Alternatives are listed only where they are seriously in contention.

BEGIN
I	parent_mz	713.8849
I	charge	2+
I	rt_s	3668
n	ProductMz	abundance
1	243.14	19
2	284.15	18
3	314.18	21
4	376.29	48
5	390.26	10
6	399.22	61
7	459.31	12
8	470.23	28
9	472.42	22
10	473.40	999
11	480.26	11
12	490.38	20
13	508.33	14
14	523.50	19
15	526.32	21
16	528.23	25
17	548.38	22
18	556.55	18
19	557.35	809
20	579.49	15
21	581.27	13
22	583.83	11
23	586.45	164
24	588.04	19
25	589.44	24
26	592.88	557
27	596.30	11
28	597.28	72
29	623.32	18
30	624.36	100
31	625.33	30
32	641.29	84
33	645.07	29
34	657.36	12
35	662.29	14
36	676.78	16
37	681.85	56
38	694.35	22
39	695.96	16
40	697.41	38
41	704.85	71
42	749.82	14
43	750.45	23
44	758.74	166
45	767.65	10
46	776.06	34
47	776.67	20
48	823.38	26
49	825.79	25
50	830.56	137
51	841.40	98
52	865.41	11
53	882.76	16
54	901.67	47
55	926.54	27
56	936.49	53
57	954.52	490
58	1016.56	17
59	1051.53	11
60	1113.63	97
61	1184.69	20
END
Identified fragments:
y2	473.40
y8^2	557.35
y9^2	592.88
b9	954.52
y3	586.45
y5	830.56
b8	841.40
y8	1113.63
b6	597.28
precursor-H2O^2	704.85
b9-H2O	936.49
y1	376.29
y6	901.67
y4-H2O	697.41
a9	926.54
b8-H2O	823.38
b7-H2O	694.35
y8-H2O^2	548.38
b5	526.32
b3	314.18
y9	1184.69
b10	1051.53
Top candidate: LEAPDADELPK(tmt) (99%)
Elemental formula: C60[13C]4H104N13[15N]O22
Monoisotopic mass: 1425.7554 Da
Error: -0.1 ppm
Backbone bonds with an ion: 7 of 10
From protein: Aconitate hydratase, mitochondrial (ACO2, Q99798)
Residues: 524-534
Taxon: Homo sapiens
Precursor neutral mass: 1425.755 Da
Order not fixed by the main ion series: L1-E2, P4-D5, D7-E8

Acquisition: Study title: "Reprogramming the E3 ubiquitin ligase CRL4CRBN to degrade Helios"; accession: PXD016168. Organism(s): Homo sapiens. Sample details: run type: fraction series; strain: Jurkat; material: cells; health: T-cell acute lymphoblastic leukemia cell line; time: 4 hours; tmt channels: vehicle (DMSO) x3, ALV1 1 µM, ALV2 1 µM; fraction: 23. Peptides were produced with trypsin as the protease. Acquired on Orbitrap Fusion Lumos with CID. The fragment scans are low resolution (about ±0.5 m/z).